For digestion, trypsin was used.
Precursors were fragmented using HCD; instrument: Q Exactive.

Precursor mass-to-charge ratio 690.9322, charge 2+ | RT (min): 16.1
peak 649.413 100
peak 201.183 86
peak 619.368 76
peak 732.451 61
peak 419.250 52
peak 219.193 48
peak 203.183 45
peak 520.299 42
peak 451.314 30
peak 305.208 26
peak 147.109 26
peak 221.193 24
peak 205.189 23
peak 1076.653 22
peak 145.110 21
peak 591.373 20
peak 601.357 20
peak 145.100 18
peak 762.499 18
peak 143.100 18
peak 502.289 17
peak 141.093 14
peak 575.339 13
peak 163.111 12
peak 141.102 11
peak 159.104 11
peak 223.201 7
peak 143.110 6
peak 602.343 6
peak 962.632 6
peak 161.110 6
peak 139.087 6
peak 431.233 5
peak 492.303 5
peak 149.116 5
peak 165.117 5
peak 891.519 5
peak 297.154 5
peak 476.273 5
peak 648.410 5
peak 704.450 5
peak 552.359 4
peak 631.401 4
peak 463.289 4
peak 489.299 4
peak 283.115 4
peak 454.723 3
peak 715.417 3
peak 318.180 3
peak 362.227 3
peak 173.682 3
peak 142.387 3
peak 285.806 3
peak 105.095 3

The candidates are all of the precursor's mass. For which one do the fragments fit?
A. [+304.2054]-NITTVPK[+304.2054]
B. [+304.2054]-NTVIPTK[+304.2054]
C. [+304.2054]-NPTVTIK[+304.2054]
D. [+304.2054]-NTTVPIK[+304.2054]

Answer: B
Counting the matched b and y ions gives 3 for A, 8 for B, 3 for C and 4 for D.

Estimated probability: 99%
What each peak is: whole tag (305.208) | b1 (419.250) | y1 (451.314) | a2 (492.303) | b2-H2O (502.289) | b2 (520.299) | y2 (552.359) | a3 (591.373) | b3-H2O (601.357) | b3-NH3 (602.343) | b3 (619.368) | y3-H2O (631.401) | y3 (649.413) | b4-NH3 (715.417) | b4 (732.451) | y4 (762.499)